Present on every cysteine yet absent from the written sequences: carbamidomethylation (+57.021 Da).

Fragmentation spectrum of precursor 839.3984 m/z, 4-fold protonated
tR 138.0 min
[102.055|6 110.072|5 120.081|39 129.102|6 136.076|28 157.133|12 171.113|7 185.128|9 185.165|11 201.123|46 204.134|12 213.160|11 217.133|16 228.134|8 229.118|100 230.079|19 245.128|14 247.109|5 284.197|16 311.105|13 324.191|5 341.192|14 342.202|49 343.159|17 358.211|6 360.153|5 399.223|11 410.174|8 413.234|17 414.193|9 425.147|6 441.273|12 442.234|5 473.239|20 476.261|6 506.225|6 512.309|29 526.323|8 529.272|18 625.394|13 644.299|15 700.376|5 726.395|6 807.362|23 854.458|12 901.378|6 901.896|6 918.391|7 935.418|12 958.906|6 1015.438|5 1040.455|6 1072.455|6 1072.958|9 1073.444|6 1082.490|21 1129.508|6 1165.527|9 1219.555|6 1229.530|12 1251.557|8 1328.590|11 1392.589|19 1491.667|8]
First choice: VEIVAINDPFIDLNYM[Oxidation]VYM[Oxidation]FQYDSTHGK
Certainty: near certain
Modifications: oxidation on M16 and oxidation on M19
Calculated monoisotopic mass: 3353.5625 Da
Intensity explained: 88%
Cleavages seen: 19 of 27
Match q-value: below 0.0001
Stretches of unproven order: V1-E2, N7-D8, P9-I11, D12-N14, Y15-M16, G27-K28
Peak identities:
ion	m/z
E immonium	102.055
H immonium	110.072
F immonium	120.081
y1-H2O	129.102
Y immonium	136.076
internal AI-CO	157.133
internal VA	171.113
internal AI	185.128
internal IV-CO	185.165
a2	201.123
y2	204.134
internal IV	213.160
internal PF-CO	217.133
internal IN	228.134
b2	229.118
internal ND	230.079
internal PF	245.128
internal M[Oxidation]V	247.109
internal IVA	284.197
internal YM[Oxidation]	311.105
b3-H2O	324.191
y3	341.192
b3	342.202
internal IND	343.159
internal PFI	358.211
internal DPF	360.153
internal YM[Oxidation]V	410.174
internal NYM[Oxidation]	425.147
b4	441.273
y4	442.234
internal DPFI	473.239
internal DLNY	506.225
b5	512.309
y5	529.272
b6	625.394
y6	644.299
y7	807.362
b8	854.458
y14 2+	901.378
y8-NH3	918.391
y8	935.418
y17-CH4SO 2+	1040.455
y17 2+	1072.455
y17 2+ M+1	1072.958
y9	1082.490
y10-CH4SO	1165.527
y10	1229.530
y11-CH4SO	1328.590
y11	1392.589
y12	1491.667

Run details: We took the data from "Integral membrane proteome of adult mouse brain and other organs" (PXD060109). The sample was prepared from Mus musculus. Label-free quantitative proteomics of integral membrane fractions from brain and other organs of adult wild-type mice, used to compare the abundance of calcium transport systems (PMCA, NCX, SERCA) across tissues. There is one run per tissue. The sample: genotype: wild type; material: skeletal muscle; extract: integral membrane fraction (carbonate-extracted); time: adult. Protease for the digest: trypsin.